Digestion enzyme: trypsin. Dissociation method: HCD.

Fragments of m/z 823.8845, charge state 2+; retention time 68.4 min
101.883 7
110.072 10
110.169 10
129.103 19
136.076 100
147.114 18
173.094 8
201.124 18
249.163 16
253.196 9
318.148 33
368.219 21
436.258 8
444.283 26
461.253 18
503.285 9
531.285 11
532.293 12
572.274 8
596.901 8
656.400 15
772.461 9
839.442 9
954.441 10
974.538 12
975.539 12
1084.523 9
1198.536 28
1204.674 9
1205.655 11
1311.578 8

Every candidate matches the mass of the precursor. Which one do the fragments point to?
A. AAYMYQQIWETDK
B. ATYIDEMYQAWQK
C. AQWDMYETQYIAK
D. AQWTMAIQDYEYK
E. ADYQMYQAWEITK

Answer: B, ATYIDEMYQAWQK.

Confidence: firm, 99%
Identified fragments: 129.103 = y1-H2O | 136.076 = immonium Y | 147.114 = y1 | 173.094 = b2 | 318.148 = b3-H2O | 461.253 = y3 | 532.293 = y4 | 954.441 = y7 | 1198.536 = y9